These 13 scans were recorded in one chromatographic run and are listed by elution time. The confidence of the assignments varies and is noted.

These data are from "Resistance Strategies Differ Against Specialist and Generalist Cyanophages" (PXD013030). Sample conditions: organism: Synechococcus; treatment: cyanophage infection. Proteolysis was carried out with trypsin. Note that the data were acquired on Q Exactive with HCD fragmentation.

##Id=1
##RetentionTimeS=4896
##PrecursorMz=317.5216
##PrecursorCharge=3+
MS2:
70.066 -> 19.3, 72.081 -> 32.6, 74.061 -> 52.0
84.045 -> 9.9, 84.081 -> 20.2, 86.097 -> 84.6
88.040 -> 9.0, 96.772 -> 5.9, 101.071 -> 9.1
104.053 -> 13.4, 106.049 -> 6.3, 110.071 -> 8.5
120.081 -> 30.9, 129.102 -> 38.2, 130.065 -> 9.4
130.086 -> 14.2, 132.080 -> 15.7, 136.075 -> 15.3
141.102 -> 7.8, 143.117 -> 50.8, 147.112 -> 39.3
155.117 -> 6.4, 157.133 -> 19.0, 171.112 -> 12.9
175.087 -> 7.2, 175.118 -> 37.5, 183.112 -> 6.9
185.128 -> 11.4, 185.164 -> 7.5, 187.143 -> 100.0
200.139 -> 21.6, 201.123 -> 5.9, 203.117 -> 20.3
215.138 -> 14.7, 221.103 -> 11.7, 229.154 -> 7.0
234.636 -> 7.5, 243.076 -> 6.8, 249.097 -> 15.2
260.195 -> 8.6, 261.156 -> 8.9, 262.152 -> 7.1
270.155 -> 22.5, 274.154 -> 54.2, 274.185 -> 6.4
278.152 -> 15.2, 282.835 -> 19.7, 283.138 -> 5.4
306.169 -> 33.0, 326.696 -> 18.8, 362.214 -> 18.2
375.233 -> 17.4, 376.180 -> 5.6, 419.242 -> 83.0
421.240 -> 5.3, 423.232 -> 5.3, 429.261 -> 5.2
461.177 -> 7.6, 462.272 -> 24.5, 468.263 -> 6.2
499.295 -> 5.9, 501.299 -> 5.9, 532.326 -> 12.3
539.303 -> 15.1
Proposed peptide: NIALAH[+57.0215]VR (likely, 75%) or something else (long shot, 25%)
What each peak is: immonium V at 72.081, immonium L/I at 86.097, immonium H at 110.071, y1 at 175.118, a2 at 200.139, y3++ at 234.636, y4++ at 270.155, y2 at 274.185, y5++ at 326.696, y6++ at 362.214, y3 at 468.263, y4 at 539.303

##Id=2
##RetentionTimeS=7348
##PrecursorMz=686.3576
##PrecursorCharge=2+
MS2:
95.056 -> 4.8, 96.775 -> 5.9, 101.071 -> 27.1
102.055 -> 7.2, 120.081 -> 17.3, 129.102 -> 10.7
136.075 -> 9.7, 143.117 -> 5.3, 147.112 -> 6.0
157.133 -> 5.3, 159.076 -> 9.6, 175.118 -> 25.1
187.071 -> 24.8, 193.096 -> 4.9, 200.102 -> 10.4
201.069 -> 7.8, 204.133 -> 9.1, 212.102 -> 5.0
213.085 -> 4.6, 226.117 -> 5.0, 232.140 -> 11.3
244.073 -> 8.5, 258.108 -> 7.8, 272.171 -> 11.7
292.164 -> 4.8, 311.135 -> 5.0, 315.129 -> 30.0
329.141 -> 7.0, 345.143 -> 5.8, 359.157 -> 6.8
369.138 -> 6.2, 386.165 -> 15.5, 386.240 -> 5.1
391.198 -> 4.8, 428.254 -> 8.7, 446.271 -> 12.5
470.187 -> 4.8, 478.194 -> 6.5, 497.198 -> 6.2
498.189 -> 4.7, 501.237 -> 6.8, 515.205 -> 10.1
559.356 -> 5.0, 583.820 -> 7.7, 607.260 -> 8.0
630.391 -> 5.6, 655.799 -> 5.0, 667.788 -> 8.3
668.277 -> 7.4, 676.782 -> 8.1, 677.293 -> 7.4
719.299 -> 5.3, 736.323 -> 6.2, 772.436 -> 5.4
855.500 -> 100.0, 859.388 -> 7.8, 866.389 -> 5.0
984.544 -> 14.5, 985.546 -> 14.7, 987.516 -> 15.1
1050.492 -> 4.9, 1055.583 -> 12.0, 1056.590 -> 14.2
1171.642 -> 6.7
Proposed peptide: GEQAEPQALSLAR via the M+2 peak (near certain, 99%)
Calculated mass: 1368.6997 Da | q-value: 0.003
What each peak is: immonium Q at 101.071, immonium E at 102.055, a2 at 159.076, y1 at 175.118, b2 at 187.071, internal QA at 200.102, internal PQ at 226.117, internal EQ at 258.108, b3 at 315.129, b4-NH3 at 369.138, b4 at 386.165, y8++ at 428.254, y4 at 446.271, b5-H2O at 497.198, b5 at 515.205, y5 at 559.356, y6 at 630.391, y8 at 855.500, y9 at 984.544, y9 isotope at 985.546, y10 at 1055.583, y10 isotope at 1056.590

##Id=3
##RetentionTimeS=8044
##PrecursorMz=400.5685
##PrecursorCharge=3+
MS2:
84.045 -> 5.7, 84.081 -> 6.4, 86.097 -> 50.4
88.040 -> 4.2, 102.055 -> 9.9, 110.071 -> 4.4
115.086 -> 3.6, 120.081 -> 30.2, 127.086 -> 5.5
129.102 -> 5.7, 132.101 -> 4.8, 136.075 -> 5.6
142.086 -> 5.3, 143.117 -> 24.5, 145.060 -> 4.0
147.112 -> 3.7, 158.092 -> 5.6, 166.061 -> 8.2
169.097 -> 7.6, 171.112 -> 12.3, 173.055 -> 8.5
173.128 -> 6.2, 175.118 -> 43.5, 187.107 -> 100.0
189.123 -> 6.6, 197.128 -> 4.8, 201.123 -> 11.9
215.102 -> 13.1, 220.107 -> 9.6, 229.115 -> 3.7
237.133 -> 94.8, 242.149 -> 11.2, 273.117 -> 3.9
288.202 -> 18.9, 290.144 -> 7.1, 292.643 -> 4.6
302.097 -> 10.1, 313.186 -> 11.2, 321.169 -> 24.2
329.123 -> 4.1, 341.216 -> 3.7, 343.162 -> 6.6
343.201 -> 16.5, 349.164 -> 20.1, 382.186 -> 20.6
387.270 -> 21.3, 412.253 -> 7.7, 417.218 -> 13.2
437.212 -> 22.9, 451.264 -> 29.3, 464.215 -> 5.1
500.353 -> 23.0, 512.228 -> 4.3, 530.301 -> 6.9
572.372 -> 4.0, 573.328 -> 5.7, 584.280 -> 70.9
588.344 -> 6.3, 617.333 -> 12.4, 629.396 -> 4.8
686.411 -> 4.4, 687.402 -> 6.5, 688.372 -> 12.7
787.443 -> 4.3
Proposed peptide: AVAAVVASLNQR via the M+1 peak (near certain, 99%)
Calculated mass: 1197.6830 Da | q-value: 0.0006
What each peak is: immonium Q-NH3 at 84.045, immonium L/I at 86.097, a2 at 143.117, y1-NH3 at 158.092, b2 at 171.112, y1 at 175.118, b3 at 242.149, b4 at 313.186, internal VAAV at 341.216, b5 at 412.253, y3 at 417.218, y4 at 530.301, y5 at 617.333, y6 at 688.372, y7 at 787.443

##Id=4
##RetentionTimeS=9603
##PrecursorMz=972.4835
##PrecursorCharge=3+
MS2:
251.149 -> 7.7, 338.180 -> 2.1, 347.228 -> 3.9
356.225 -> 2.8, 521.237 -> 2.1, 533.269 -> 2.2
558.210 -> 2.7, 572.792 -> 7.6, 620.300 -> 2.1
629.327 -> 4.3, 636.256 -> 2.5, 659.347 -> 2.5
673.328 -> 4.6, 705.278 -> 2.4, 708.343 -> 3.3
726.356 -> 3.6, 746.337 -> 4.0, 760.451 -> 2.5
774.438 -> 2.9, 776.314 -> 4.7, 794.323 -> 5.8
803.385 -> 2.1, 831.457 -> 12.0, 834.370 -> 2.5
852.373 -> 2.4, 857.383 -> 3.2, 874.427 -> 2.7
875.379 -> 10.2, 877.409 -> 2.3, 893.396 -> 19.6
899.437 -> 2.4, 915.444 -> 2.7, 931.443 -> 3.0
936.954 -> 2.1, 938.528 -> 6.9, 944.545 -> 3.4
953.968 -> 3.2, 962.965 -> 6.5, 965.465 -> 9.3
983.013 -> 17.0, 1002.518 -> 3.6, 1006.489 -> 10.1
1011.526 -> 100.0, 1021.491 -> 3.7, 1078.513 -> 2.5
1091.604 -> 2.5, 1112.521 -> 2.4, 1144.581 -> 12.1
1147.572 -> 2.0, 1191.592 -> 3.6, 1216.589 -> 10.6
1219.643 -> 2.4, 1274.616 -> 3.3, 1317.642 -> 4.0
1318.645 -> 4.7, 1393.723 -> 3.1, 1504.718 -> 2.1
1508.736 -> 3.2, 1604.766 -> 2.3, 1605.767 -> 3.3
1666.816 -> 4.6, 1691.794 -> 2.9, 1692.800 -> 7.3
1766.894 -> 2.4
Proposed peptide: M[+15.9949]LDAFSRK[+114.0317]AVSADSSGAFIGGGELASLK (long shot, 30%) or something else (likely, 70%)
What each peak is: y3 at 347.228, y8 at 774.438, y9 at 831.457, b16++ at 877.409, y10 at 944.545, y11 at 1091.604, b11-H2O at 1318.645, y15 at 1393.723, b13-H2O at 1504.718, y16 at 1508.736, y18 at 1666.816

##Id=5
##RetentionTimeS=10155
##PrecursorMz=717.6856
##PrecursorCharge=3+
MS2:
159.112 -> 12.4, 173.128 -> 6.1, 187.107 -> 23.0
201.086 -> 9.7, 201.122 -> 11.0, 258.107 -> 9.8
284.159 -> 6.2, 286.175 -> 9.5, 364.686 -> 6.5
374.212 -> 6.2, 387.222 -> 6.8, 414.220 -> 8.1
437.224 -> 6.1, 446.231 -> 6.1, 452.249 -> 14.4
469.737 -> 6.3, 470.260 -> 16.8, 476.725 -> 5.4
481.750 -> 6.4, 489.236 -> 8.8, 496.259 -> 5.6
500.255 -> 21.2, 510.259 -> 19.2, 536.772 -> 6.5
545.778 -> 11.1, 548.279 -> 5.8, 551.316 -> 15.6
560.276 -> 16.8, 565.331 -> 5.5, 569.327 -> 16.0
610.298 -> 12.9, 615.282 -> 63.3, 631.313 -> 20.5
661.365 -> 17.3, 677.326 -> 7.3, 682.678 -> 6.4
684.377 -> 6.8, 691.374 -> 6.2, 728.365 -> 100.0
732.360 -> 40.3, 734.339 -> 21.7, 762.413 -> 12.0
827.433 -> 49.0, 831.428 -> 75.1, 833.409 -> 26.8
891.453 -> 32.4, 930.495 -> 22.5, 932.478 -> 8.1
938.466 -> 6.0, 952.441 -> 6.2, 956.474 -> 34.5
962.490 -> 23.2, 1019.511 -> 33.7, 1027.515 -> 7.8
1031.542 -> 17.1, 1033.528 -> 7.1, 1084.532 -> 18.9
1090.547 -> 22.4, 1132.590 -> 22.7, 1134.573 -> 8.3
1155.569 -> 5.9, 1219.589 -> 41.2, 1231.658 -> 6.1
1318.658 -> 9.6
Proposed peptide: YRDILTEAGAEVLDNQM[+57.0215]R (toss-up, 40%) or YRDILTEAGAEVLD[+57.0215]NQMR (long shot, 30%) or something else (long shot, 30%)
What each peak is under the best match: internal EAG at 258.107, b7-H2O++ at 437.224, b7++ at 446.231, b8++ at 481.750, b9++ at 510.259, b10-H2O++ at 536.772, b10++ at 545.778, b4 at 548.279, b11++ at 610.298, b5 at 661.365, b6 at 762.413, b7 at 891.453, b8 at 962.490, b9 at 1019.511, b10 at 1090.547, b11 at 1219.589, b12 at 1318.658

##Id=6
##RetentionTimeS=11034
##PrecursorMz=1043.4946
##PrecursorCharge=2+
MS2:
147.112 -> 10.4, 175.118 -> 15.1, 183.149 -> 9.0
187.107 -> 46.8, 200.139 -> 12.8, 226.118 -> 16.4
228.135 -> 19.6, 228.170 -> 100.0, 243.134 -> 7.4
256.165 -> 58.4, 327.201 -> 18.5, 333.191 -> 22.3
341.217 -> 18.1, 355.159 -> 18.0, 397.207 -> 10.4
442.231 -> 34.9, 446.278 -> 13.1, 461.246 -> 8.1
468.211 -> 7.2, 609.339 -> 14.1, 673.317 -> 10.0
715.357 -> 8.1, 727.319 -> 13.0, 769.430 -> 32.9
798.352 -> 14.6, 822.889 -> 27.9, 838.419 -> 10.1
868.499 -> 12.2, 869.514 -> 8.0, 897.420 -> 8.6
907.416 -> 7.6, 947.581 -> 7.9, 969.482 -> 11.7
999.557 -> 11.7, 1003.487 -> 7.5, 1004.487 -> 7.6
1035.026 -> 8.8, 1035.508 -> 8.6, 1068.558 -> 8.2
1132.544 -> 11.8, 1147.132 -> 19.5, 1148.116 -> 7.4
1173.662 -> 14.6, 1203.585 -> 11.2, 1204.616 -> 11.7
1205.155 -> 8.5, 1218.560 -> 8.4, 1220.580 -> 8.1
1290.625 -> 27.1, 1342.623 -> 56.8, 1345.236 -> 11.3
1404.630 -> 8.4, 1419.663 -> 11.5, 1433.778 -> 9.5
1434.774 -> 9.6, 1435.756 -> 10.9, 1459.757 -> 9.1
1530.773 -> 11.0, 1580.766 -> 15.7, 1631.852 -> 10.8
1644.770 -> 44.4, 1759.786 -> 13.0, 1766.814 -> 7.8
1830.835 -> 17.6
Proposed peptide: [+57.0215]-VVADPQESAYNM[+15.9949]VYLWK (toss-up, 60%) or something else (toss-up, 40%)
What each peak is: y1 at 147.112, internal PQ at 226.118, a2 at 228.170, b2 at 256.165, b3 at 327.201, y2 at 333.191, internal PQE at 355.159, b4 at 442.231, y3 at 446.278, y4 at 609.339, y13++ at 822.889, y6-NH3 at 838.419, y15-NH3++ at 907.416, y7 at 969.482, y8 at 1132.544, y9 at 1203.585, y10 at 1290.625, y11 at 1419.663, y13-CH4SO at 1580.766, y13 at 1644.770, y14 at 1759.786, y15 at 1830.835

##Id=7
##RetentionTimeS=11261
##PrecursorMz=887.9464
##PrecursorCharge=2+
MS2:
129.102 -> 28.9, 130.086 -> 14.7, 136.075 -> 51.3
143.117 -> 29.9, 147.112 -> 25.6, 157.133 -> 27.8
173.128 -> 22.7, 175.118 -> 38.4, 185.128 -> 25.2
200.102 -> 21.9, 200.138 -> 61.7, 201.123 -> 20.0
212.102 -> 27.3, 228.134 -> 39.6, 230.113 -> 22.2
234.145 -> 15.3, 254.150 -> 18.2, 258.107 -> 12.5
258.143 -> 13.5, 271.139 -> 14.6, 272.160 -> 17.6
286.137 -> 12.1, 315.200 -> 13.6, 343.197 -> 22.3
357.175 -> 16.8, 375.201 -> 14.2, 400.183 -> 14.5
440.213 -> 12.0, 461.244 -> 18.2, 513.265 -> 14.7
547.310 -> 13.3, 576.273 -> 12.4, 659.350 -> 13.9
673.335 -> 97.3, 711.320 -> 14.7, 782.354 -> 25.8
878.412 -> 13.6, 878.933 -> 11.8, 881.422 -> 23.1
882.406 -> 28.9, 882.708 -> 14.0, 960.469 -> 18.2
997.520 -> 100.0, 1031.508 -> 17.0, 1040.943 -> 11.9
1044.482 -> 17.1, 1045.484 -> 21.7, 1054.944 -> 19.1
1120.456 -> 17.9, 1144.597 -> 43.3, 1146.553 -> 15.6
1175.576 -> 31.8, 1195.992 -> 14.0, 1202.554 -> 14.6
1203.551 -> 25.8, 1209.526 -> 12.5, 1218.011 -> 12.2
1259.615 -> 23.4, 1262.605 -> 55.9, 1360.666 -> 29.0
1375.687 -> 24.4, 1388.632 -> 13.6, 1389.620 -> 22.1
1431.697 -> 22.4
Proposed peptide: ASALATDFPNLPIQC[+57.0215]R via the M+1 peak (near certain, 99%)
Calculated mass: 1772.8880 Da | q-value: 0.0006
What each peak is: y1 at 175.118, b3-H2O at 212.102, b3 at 230.113, internal SAL-H2O at 254.150, internal SAL at 272.160, a4 at 315.200, b4 at 343.197, prec-NH3++ at 878.933, y8 at 997.520, y9 at 1144.597, y10 at 1259.615, y11 at 1360.666, y12 at 1431.697

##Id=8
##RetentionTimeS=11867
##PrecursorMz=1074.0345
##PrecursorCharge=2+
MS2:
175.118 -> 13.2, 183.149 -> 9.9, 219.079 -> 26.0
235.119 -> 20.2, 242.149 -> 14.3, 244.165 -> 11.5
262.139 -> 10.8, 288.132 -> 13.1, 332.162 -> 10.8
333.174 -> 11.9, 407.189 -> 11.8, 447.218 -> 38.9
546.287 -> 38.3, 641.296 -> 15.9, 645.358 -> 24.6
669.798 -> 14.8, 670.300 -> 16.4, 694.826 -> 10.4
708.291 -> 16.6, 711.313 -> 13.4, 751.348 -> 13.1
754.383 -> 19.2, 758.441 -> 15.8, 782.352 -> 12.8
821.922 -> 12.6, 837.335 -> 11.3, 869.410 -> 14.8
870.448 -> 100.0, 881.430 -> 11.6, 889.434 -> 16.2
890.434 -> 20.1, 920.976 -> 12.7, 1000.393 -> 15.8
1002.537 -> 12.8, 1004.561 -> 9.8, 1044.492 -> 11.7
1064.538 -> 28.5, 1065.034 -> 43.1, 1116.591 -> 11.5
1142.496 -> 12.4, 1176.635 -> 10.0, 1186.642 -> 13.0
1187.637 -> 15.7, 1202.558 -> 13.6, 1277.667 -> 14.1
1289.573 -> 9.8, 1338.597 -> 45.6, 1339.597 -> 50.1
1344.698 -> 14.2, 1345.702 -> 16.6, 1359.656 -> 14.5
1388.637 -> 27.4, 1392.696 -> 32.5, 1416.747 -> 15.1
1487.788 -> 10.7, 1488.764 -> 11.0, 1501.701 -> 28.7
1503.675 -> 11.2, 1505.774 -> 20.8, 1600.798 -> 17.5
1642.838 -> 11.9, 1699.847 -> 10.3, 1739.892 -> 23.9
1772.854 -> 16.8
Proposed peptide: ASFTPHLDTGDFVIVVNADK via the M+1 peak (very likely, 90%)
Calculated mass: 2145.0742 Da | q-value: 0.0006
What each peak is: internal PH at 235.119, y2 at 262.139, b3-H2O at 288.132, y3 at 333.174, b4 at 407.189, y4 at 447.218, y5 at 546.287, b6 at 641.296, y6 at 645.358, b13++ at 694.826, b7 at 754.383, y7 at 758.441, y15++ at 821.922, b8 at 869.410, y16++ at 870.448, y17++ at 920.976, y9 at 1004.561, prec-H2O++ at 1064.538, prec-NH3++ at 1065.034, b11 at 1142.496, y11 at 1176.635, y12 at 1277.667, b12 at 1289.573, b13 at 1388.637, y13 at 1392.696, y14-H2O at 1487.788, y14-NH3 at 1488.764, y14 at 1505.774, b15 at 1600.798, y15 at 1642.838, b16 at 1699.847, y16 at 1739.892

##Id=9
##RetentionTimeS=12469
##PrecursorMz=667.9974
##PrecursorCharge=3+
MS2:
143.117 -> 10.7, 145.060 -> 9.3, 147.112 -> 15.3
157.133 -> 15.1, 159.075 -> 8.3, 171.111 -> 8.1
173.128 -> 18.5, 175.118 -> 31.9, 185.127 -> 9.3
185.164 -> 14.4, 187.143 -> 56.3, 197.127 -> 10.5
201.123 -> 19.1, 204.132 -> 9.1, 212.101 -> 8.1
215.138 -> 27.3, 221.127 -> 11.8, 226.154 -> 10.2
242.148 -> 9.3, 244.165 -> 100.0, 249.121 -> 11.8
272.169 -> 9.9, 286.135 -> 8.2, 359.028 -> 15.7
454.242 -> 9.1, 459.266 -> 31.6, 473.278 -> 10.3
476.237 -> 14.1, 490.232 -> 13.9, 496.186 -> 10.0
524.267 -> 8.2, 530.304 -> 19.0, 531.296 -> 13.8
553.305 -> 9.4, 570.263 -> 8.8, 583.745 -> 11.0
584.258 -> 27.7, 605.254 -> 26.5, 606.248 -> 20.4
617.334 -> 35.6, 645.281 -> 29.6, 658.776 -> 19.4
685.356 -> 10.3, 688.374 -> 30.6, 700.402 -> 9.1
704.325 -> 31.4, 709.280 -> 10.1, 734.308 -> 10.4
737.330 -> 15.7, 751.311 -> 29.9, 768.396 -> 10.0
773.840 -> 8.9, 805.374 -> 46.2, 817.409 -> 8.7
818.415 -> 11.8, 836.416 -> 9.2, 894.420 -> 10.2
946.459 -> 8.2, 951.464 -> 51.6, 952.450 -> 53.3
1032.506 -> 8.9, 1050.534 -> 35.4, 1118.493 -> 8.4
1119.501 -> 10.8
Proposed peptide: SGAPWAVVLGDEEASAGQVR via the M+3 peak (very likely, 90%)
Calculated mass: 1997.9807 Da | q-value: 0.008
What each peak is: b2 at 145.060, y1 at 175.118, y4 at 459.266, y5 at 530.304, b6 at 570.263, y6 at 617.334, y7 at 688.374, b8 at 768.396, y8 at 817.409, y8 isotope at 818.415, y9 at 946.459, y11 at 1118.493, y11 isotope at 1119.501

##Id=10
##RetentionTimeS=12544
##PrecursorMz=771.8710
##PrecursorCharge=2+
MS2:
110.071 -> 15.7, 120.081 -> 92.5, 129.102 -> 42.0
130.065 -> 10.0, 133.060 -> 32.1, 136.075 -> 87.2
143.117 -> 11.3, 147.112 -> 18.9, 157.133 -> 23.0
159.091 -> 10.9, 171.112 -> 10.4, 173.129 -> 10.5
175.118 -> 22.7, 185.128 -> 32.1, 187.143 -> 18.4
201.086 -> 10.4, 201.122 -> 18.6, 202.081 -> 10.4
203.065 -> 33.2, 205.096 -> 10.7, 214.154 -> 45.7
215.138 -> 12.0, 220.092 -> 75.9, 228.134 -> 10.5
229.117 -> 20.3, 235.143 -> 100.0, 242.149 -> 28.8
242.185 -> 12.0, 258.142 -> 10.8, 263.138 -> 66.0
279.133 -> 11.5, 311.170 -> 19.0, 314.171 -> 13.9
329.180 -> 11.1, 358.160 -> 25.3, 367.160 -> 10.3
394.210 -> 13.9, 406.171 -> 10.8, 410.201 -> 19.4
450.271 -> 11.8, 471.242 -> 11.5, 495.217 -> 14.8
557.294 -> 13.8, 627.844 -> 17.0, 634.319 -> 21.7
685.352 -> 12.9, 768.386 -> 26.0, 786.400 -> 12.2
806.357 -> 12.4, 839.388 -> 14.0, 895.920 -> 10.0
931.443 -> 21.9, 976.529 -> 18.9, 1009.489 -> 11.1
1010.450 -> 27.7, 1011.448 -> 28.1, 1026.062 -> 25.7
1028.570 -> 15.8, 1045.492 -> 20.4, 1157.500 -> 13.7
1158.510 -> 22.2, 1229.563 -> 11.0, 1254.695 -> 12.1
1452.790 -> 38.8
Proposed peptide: LAEAFGFC[+57.0215]WGVER via the M+1 peak (likely, 65%) or something else (long shot, 35%)
What each peak is: immonium F at 120.081, a2 at 157.133, immonium W at 159.091, y1 at 175.118, b2 at 185.128, b3 at 314.171, y6 at 806.357, y8 at 1010.450, y8 isotope at 1011.448

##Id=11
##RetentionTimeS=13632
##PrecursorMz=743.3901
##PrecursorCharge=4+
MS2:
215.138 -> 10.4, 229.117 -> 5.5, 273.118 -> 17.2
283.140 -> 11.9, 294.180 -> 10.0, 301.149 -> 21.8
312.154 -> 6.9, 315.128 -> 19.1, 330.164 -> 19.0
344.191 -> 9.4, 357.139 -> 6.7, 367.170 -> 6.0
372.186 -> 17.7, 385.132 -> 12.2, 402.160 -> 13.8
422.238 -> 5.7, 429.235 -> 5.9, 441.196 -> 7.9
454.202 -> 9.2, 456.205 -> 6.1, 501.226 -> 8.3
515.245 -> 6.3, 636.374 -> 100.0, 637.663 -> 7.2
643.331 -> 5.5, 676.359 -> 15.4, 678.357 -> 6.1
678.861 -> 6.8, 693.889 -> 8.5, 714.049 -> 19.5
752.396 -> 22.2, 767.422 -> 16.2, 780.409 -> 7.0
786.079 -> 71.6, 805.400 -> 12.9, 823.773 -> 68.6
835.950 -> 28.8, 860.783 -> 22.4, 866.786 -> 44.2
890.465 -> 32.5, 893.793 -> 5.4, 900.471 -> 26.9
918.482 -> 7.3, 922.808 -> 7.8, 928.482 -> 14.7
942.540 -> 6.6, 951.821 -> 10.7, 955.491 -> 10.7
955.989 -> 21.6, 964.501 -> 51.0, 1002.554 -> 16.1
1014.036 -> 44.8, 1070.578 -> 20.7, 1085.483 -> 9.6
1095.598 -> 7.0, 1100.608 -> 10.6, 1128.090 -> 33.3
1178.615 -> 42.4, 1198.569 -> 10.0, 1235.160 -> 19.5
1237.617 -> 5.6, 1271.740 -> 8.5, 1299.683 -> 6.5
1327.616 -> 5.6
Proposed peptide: VSNAELTDLVQEHFDLRPGAIIEQFK via the M+1 peak (near certain, 99%)
Calculated mass: 2968.5294 Da | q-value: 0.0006
What each peak is: internal LT at 215.138, internal DL at 229.117, internal SNA at 273.118, b3-H2O at 283.140, y2 at 294.180, b3 at 301.149, internal LTD-H2O at 312.154, internal NAE at 315.128, internal LTD at 330.164, a4 at 344.191, b4 at 372.186, internal SNAE at 402.160, y3 at 422.238, internal TDLV at 429.235, b5 at 501.226, y11++ at 636.374, y16+++ at 643.331, y17+++ at 676.359, y12++ at 693.889, y18+++ at 714.049, y19+++ at 752.396, y13++ at 767.422, y20+++ at 786.079, y21+++ at 823.773, y14++ at 835.950, y22+++ at 866.786, y23+++ at 890.465, y15++ at 900.471, y24+++ at 928.482, y16-H2O++ at 955.491, y16-NH3++ at 955.989, y16++ at 964.501, y9 at 1002.554, y17++ at 1014.036, y18++ at 1070.578, y19++ at 1128.090, y20++ at 1178.615, y21++ at 1235.160, y11 at 1271.740, y22++ at 1299.683

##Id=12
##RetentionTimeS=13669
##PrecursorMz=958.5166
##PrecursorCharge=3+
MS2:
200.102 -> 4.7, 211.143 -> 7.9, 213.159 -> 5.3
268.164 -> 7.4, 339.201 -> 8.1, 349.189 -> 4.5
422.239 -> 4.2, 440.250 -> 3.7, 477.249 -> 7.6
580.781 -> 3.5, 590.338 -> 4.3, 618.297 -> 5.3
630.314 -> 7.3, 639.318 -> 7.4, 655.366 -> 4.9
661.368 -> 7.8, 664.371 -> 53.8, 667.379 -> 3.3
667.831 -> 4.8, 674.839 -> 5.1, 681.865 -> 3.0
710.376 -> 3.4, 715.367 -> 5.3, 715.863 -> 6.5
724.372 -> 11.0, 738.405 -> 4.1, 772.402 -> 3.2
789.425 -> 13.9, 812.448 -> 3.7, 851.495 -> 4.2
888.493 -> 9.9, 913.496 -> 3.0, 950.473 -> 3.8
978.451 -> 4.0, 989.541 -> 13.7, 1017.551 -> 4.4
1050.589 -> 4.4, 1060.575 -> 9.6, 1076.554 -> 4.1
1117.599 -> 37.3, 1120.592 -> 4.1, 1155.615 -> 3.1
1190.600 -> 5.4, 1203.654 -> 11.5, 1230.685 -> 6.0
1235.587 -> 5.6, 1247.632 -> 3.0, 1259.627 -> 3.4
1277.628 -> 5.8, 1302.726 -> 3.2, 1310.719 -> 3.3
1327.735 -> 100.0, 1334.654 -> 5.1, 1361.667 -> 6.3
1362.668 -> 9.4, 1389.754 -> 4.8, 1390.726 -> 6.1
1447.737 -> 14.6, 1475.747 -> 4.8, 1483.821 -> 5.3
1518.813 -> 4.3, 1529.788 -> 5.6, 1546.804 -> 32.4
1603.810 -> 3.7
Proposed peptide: VLNGLK[+58.0055]ETYNSLGVPIGATVQAIQAMK (likely, 70%) or something else (long shot, 30%)
What each peak is: internal QA at 200.102, internal PI at 211.143, b2 at 213.159, internal PIG at 268.164, internal PIGA at 339.201, y3 at 349.189, internal PIGAT at 440.250, y4 at 477.249, b11-H2O++ at 630.314, b11++ at 639.318, y13-H2O++ at 655.366, y6 at 661.368, y13++ at 664.371, b13-H2O++ at 715.367, b13-NH3++ at 715.863, b13++ at 724.372, y7-NH3 at 772.402, y7 at 789.425, b7 at 812.448, y8 at 888.493, b8 at 913.496, y9 at 989.541, y10 at 1060.575, b9 at 1076.554, y11 at 1117.599, b10 at 1190.600, y12 at 1230.685, b11-H2O at 1259.627, b11 at 1277.628, y13-NH3 at 1310.719, y13 at 1327.735, b12 at 1390.726, b13 at 1447.737, y15 at 1483.821, a14 at 1518.813, b14-NH3 at 1529.788, b14 at 1546.804

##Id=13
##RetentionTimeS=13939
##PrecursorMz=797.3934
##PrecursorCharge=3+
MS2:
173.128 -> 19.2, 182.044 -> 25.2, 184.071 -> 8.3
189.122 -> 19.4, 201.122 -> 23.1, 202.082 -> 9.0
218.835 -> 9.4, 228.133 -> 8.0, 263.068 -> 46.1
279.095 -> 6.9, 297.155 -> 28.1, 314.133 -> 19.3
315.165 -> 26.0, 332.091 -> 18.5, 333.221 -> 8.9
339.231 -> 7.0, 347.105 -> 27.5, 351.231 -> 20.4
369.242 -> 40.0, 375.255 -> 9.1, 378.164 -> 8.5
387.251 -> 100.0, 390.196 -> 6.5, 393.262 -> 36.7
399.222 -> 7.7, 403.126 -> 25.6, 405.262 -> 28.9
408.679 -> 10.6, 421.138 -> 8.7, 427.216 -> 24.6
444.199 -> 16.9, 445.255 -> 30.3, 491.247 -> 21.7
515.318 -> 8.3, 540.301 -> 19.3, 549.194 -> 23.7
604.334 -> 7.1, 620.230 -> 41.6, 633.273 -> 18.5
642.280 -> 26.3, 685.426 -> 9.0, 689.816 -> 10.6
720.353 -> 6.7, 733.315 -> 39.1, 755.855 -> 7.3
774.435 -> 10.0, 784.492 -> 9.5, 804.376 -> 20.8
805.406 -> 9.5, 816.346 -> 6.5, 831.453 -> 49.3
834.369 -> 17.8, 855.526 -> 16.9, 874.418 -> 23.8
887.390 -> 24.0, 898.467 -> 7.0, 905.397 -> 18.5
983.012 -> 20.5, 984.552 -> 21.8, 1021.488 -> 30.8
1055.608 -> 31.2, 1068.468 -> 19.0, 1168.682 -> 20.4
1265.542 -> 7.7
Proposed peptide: DM[+15.9949]SAQALTAYNTLLDYVINSLG via the M+1 peak (very likely, 90%)
Calculated mass: 2388.1519 Da | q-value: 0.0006
What each peak is: y2 at 189.122, b2 at 263.068, internal INS-H2O at 297.155, internal INS at 315.165, b3-H2O at 332.091, internal DYV at 378.164, y4 at 390.196, b4-H2O at 403.126, b4 at 421.138, internal LDYV at 491.247, b5 at 549.194, b6 at 620.230, b7 at 733.315, b8-H2O at 816.346, b8 at 834.369, b9-H2O at 887.390, b9 at 905.397, b10 at 1068.468, b12-H2O at 1265.542